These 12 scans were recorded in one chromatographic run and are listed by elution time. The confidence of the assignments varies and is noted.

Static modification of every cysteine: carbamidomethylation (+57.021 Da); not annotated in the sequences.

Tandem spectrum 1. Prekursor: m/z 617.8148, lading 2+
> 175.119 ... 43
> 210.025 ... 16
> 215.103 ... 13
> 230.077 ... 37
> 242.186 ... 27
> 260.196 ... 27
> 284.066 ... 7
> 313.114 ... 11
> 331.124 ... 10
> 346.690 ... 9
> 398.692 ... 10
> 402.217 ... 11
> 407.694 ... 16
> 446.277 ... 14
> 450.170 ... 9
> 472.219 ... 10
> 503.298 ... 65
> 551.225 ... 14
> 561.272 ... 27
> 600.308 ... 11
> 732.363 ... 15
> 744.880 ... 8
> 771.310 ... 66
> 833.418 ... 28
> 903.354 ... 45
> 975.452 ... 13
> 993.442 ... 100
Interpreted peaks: 260.196 [y2], 446.277 [y3], 503.298 [y4], 732.363 [y6], 833.418 [y7], 993.442 [y8], 561.272 [y9++], 242.186 [b2], 402.217 [b3], 975.452 [b8], 230.077 [int(NN[+0.9840])], 313.114 [int(TNN[+0.9840]-H2O)], 331.124 [int(TNN[+0.9840])], 472.219 [int(N[+0.9840]GWI)]
Best candidate: LKCTNN[+0.9840]GWIK
Conf.: good, 95%
PTMs: deamidation on N6
Measured neutral mass: 1233.615 Da

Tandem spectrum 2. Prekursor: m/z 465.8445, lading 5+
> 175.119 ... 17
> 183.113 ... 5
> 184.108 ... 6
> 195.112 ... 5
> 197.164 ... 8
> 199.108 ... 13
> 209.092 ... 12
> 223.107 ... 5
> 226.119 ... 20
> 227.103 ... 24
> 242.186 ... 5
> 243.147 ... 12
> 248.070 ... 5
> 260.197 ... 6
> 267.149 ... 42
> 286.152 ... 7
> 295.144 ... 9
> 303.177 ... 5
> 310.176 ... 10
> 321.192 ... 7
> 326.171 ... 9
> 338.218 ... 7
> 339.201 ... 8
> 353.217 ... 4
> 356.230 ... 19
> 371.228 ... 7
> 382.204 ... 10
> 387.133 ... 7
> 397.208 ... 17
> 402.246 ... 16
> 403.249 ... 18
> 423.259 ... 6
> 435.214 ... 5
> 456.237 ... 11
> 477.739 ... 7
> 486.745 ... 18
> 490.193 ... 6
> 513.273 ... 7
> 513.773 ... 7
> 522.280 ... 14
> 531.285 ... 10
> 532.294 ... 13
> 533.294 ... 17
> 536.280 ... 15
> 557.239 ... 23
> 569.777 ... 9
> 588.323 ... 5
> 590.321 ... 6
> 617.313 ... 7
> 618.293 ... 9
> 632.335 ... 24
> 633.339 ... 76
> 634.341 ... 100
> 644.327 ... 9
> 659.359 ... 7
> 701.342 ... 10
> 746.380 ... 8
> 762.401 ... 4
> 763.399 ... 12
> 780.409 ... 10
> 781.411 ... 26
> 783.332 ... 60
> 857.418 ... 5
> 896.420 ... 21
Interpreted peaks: 310.176 [y2], 397.208 [y3], 199.108 [y3++], 557.239 [y4], 783.332 [y6], 896.420 [y7], 569.777 [y9++], 242.186 [b2], 371.228 [b3], 618.293 [b5], 746.380 [b6], 486.745 [b8++], 536.280 [b9++], 617.313 [y10-H2O++], 353.217 [b3-H2O], 477.739 [b8-H2O++], 326.171 [int(PEV)], 356.230 [int(LNK)], 387.133 [int(PEC)]
Best candidate: KIECSKPEVLNKLPECSYK via the M+3 peak
Conf.: firm, 99%
PTMs: only the fixed ones
Measured neutral mass: 2324.186 Da (M+3 peak)

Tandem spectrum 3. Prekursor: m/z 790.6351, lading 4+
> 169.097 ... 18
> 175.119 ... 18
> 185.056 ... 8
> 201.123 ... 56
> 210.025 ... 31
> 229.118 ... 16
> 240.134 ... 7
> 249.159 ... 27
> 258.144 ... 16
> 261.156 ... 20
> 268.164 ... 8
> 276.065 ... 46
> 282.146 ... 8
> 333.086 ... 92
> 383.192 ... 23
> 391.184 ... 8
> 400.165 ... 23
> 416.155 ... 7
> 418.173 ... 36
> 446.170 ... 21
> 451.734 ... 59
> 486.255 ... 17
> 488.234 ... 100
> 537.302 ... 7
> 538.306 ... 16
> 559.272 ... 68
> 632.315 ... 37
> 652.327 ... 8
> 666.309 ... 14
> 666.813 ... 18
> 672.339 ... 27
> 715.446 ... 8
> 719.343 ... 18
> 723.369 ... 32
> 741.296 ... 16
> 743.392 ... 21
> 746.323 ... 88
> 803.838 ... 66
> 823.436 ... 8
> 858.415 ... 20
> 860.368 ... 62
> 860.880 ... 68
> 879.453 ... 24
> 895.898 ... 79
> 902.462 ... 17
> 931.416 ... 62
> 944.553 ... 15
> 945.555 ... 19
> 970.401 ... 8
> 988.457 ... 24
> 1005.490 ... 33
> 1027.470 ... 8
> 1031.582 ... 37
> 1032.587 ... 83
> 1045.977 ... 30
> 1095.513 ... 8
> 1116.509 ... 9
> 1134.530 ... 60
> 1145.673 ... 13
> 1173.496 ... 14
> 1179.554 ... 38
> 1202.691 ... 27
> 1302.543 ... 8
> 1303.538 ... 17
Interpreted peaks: 175.119 [y1], 632.315 [y5], 902.462 [y7], 451.734 [y7++], 666.309 [y11++], 746.323 [y12++], 803.838 [y13++], 895.898 [y15++], 931.416 [y16++], 229.118 [b2], 486.255 [b4], 672.339 [b5], 201.123 [a2], 268.164 [int(PAV)], 383.192 [int(PAVD)], 666.813 [y11++ iso1]
Best candidate: DIKEWKPAVDLAAIDCANEDNRPICSR via the M+3 peak
Conf.: good, 90%
PTMs: only the fixed ones
Measured neutral mass: 3158.511 Da (M+3 peak)

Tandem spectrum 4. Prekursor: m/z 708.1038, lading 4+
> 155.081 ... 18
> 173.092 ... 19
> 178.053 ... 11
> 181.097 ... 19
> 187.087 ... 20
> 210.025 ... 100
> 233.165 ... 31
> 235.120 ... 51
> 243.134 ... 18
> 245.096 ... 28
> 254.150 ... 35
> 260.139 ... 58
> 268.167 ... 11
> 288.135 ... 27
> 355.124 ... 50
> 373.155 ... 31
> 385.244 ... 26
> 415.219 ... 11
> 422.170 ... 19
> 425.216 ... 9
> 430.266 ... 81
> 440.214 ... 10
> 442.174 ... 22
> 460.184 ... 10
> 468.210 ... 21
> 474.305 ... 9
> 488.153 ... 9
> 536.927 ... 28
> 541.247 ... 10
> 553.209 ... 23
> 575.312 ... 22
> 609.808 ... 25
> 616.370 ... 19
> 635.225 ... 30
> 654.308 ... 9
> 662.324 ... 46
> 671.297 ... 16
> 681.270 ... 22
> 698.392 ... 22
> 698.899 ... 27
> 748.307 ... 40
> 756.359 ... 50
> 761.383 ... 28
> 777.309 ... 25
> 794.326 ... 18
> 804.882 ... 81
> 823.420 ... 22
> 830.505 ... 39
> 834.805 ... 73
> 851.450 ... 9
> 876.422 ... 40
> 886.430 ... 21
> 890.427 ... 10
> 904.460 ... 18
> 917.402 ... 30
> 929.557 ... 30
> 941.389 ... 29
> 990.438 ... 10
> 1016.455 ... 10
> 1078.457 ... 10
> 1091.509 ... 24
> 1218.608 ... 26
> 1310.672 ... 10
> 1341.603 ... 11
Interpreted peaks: 422.170 [y3], 553.209 [y4], 681.270 [y5], 917.402 [y7], 1016.455 [y8], 1341.603 [y11], 671.297 [y11++], 756.359 [y13++], 804.882 [y14++], 536.927 [y14+++], 385.244 [b4], 254.150 [b3-H2O], 268.167 [int(PGI)], 373.155 [int(PM[+15.9949]Q)], 425.216 [int(TSHV)], 460.184 [int(PM[+15.9949]QS)]
Best candidate: IGTLLPM[+15.9949]QSVYPGITSHVHVQMCDK via the M+2 peak
Conf.: good, 85%
Alternatives: another sequence or form, speculative, 15%
PTMs: oxidation on M7
Measured neutral mass: 2828.386 Da (M+2 peak)

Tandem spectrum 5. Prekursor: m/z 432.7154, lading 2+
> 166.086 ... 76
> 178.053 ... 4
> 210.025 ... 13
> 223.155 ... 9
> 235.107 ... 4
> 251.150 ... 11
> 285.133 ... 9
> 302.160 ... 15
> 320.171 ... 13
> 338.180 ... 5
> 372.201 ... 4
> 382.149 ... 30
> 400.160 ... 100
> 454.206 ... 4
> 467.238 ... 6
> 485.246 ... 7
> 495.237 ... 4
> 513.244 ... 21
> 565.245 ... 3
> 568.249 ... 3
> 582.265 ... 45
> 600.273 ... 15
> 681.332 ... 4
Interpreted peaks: 166.086 [y1], 400.160 [b3], 513.244 [b4], 600.273 [b5], 382.149 [b3-H2O], 495.237 [b4-H2O], 582.265 [b5-H2O], 681.332 [b6-H2O], 235.107 [a2], 223.155 [int(HI-CO)], 251.150 [int(HI)], 285.133 [int(FH)], 320.171 [int(HIS-H2O)], 338.180 [int(HIS)]
Best candidate: DFHISVF
Conf.: good, 95%
PTMs: none
Measured neutral mass: 863.416 Da
Termini: one end was not made by the enzyme

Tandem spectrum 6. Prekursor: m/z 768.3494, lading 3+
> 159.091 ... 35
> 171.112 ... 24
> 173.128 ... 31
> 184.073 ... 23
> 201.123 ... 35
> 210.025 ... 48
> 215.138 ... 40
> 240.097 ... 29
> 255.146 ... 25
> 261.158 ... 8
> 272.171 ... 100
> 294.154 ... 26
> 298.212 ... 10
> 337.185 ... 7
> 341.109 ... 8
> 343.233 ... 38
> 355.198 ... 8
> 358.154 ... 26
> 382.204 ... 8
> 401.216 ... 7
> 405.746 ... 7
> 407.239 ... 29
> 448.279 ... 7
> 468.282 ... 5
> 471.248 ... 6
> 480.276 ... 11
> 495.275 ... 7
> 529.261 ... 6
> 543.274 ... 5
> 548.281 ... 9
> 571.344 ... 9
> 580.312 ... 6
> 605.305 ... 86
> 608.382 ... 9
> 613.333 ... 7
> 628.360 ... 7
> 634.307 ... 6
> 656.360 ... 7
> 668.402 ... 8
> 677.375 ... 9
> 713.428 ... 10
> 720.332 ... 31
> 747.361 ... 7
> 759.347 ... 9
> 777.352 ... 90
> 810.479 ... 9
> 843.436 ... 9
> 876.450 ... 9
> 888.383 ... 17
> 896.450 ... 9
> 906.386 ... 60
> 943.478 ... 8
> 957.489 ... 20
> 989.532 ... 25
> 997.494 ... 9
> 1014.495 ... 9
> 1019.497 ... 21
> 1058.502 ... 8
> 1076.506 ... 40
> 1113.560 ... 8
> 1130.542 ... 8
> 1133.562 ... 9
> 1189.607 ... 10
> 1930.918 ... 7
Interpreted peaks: 272.171 [y2], 401.216 [y3], 548.281 [y4], 605.305 [y5], 720.332 [y6], 777.352 [y7], 906.386 [y8], 1019.497 [y9], 1076.506 [y10], 255.146 [y2-NH3], 294.154 [y5-H2O++], 759.347 [y7-H2O], 888.383 [y8-H2O], 1058.502 [y10-H2O], 171.112 [int(GI)]
Best candidate: AFGYNSDMLEVGIEGN[+0.9840]GFEPR
Conf.: good, 90%
PTMs: deamidation on N16
Measured neutral mass: 2302.026 Da

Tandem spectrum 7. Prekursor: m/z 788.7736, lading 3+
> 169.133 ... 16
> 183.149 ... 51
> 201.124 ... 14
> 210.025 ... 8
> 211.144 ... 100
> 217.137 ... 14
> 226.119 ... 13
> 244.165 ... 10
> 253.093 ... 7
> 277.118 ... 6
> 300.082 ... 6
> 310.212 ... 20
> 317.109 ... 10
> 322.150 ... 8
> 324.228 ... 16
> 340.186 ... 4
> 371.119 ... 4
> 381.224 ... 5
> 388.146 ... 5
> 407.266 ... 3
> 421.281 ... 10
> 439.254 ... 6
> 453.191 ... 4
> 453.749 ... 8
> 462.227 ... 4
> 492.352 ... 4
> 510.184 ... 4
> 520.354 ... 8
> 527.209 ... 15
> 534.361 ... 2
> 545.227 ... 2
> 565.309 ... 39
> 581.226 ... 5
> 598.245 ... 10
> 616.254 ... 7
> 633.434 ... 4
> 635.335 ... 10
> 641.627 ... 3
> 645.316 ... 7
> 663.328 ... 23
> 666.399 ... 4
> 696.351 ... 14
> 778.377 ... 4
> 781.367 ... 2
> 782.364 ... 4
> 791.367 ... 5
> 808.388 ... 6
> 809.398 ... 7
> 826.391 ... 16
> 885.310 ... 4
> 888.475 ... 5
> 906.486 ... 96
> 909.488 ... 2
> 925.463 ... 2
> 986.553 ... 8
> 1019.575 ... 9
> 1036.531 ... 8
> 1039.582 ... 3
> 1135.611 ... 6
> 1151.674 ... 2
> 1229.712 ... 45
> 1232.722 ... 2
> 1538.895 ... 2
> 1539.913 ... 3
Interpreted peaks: 244.165 [y2], 381.224 [y3], 565.309 [y5], 696.351 [y6], 906.486 [y8], 453.749 [y8++], 1019.575 [y9], 1229.712 [y11], 1538.895 [y14], 545.227 [b5], 616.254 [b6], 826.391 [b8], 1036.531 [b10], 1135.611 [b11], 226.119 [y4-NH3++], 888.475 [y8-H2O], 527.209 [b5-H2O], 598.245 [b6-H2O], 808.388 [b8-H2O], 201.124 [a2], 183.149 [int(PI-CO)], 211.144 [int(PI)], 310.212 [int(PLV)], 317.109 [int(SND)], 322.150 [int(PSH)], 324.228 [int(IPL)], 388.146 [int(SNDA)], 407.266 [int(PLVP)], 421.281 [int(PIPL)], 453.191 [int(MPSH)], 633.434 [int(PLVPLI)], 663.328 [int(PLMPSH)]
Best candidate: EVSNDAPIPLVPLIPLMPSHPK
Conf.: firm, 99%
PTMs: none
Measured neutral mass: 2363.299 Da
Termini: one end was not made by the enzyme

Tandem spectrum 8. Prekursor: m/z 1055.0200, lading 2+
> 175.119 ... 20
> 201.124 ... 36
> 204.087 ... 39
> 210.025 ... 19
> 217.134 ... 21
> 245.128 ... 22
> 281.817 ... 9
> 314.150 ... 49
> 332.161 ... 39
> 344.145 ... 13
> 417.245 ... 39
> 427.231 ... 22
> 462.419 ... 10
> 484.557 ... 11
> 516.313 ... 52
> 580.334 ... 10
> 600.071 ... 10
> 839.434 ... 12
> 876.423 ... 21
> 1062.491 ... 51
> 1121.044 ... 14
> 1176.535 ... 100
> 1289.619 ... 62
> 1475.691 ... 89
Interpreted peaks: 175.119 [y1], 417.245 [y3], 516.313 [y4], 876.423 [y7], 1062.491 [y9], 1176.535 [y10], 1289.619 [y11], 1475.691 [y12], 201.124 [int(SI)], 217.134 [int(PF-CO)], 245.128 [int(PF)], 314.150 [int(SPF-H2O)], 332.161 [int(SPF)]
Best candidate: TSPFSIWINGENMDVLER via the M+1 peak
Conf.: good, 90%
PTMs: none
Measured neutral mass: 2108.025 Da (M+1 peak)

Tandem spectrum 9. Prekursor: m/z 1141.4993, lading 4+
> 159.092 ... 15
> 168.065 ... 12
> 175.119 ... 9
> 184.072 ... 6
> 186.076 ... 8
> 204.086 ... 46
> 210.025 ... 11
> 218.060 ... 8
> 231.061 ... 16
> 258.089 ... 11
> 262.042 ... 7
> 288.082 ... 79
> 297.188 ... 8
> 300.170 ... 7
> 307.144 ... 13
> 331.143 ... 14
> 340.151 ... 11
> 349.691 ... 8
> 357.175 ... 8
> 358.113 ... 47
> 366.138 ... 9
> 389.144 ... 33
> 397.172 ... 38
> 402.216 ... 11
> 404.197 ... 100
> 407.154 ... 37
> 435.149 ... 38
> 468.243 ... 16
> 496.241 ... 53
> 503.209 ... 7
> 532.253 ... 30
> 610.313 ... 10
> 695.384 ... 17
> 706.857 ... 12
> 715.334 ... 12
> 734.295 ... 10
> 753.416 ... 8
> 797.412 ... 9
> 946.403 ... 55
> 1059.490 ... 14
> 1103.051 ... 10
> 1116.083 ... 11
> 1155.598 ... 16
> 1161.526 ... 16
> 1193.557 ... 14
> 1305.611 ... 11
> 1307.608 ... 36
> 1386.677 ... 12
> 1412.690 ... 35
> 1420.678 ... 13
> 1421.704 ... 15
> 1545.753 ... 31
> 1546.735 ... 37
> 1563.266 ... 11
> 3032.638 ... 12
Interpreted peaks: 307.144 [y2], 404.197 [y3], 532.253 [y5], 946.403 [y10], 1059.490 [y11], 1307.608 [y13], 1420.678 [y14], 231.061 [b2], 288.082 [b3], 435.149 [b4], 407.154 [a4], 159.092 [imm(W)]
Best candidate: DDGFLWCSTTYNFDDDGKYGFCPHELLFTLGGNADGAPCK via the M+2 peak
Conf.: good, 85%
Alternatives: DDGFLWCSTTYN[+0.9840]FDDDGKYGFCPHELLFTLGGNADGAPCK via the M+1 peak, speculative, 5%
PTMs: only the fixed ones
Measured neutral mass: 4561.968 Da (M+2 peak)

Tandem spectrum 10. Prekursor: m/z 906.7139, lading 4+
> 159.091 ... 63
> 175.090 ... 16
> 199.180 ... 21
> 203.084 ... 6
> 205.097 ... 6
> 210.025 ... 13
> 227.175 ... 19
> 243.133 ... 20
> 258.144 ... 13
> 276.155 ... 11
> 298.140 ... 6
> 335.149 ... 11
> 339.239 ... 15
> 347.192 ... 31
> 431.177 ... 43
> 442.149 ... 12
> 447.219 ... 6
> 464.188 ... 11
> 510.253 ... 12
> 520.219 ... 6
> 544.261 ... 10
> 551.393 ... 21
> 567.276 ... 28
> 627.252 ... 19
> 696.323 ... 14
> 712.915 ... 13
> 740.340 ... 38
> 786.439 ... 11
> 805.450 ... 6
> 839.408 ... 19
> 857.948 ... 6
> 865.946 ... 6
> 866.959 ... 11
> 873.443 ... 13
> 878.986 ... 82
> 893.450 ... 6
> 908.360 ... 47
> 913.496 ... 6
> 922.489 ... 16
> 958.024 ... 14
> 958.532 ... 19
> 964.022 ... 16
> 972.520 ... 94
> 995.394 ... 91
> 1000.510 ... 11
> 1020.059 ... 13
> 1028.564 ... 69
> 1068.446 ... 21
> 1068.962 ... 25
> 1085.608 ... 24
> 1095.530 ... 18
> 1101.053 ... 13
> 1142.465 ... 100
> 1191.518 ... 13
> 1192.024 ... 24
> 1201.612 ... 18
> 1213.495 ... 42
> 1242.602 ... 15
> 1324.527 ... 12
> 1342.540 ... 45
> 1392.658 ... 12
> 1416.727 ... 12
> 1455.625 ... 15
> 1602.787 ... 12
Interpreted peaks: 276.155 [y2], 347.192 [y3], 510.253 [y4], 567.276 [y5], 696.323 [y6], 908.360 [y8], 995.394 [y9], 1142.465 [y10], 1213.495 [y11], 1342.540 [y12], 1455.625 [y13], 551.393 [b5], 878.986 [b16++], 1028.564 [b18++], 258.144 [y2-H2O], 1324.527 [y12-H2O], 805.450 [b15-H2O++], 1020.059 [b18-NH3++], 199.180 [int(IL-CO)], 205.097 [int(FG)], 227.175 [int(IL)], 243.133 [int(IE)], 339.239 [int(KPL)], 520.219 [int(FGEW)], 159.091 [imm(W)]
Best candidate: LVKPLPADKFNTVFGEWILIEAFSD[-18.0106]DEGYAEK
Conf.: speculative, 20%
Alternatives: LVKPLPADKFNTVFGEWILIEAFSDD[-18.0106]EGYAEK, speculative, 20%; another sequence or form, tentative, 60%
Measured neutral mass: 3622.826 Da

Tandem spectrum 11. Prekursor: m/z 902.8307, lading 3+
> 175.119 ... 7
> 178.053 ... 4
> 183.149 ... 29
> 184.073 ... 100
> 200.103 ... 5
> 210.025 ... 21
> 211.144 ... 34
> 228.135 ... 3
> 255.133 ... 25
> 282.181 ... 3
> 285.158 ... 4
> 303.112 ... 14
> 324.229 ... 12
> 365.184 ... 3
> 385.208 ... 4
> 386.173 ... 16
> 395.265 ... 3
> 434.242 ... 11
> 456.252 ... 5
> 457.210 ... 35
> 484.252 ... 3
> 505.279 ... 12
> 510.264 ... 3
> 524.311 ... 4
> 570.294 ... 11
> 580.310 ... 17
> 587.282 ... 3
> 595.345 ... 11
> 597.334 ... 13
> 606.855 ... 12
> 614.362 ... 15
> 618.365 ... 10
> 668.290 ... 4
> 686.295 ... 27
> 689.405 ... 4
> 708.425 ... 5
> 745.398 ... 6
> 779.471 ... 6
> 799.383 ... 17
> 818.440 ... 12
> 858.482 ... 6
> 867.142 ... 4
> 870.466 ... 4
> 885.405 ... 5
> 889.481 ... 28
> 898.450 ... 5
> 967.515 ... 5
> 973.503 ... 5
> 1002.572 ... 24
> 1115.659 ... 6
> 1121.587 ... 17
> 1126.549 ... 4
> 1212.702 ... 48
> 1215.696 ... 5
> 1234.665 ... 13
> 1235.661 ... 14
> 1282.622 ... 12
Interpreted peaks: 434.242 [y4], 505.279 [y5], 618.365 [y6], 689.405 [y7], 818.440 [y8], 889.481 [y9], 1002.572 [y10], 1115.659 [y11], 1212.702 [y12], 606.855 [y12++], 484.252 [b5], 597.334 [b6], 1282.622 [b13], 580.310 [b6-NH3], 324.229 [int(PLI)], 385.208 [int(GDLV)], 395.265 [int(PLIA)], 524.311 [int(PLIAE)], 595.345 [int(PLIAEA)]
Best candidate: GLAQNLPDSTLGDLVPLIAEALAMGVK
Conf.: good, 90%
PTMs: none
Measured neutral mass: 2705.470 Da
Termini: one end was not made by the enzyme

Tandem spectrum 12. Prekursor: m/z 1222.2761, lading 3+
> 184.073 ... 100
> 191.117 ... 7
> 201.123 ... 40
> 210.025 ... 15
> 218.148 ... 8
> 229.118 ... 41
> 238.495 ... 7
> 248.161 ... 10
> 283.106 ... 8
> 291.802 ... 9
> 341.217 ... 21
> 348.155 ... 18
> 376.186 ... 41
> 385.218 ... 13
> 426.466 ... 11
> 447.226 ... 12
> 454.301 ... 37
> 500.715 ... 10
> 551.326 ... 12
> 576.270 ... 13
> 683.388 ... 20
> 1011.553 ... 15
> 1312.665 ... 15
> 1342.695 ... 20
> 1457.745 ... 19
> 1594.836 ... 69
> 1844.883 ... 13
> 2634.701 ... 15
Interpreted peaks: 248.161 [y2], 385.218 [y3], 683.388 [y6], 1011.553 [y9], 1342.695 [y12], 1457.745 [y13], 229.118 [b2], 376.186 [b3], 447.226 [b4], 576.270 [b5], 551.326 [y5-H2O], 201.123 [a2], 348.155 [int(FAE)]
Best candidate: DLFAEMSIEQLNADIQSWIDSMIQSINAIHTK via the M+3 peak
Conf.: good, 85%
Alternatives: another sequence or form, speculative, 15%
PTMs: none
Measured neutral mass: 3663.806 Da (M+3 peak)

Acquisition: The sample analysed here came from Salmo salar. Atlantic salmon were fed a fishmeal control diet or diets with soybean meal and/or Candida utilis yeast to study distal intestine responses and plasma proteome changes. Plasma from four fish per diet (fishmeal, soybean meal, soybean meal plus 200 g/kg C. utilis, fishmeal plus 200 g/kg C. utilis) was sampled after 30 days of feeding and analysed by label-free proteomics. Recorded for this sample: material: blood plasma. The peptides come from proteins digested with trypsin. The mass spectrometer used for acquisition was Q Exactive.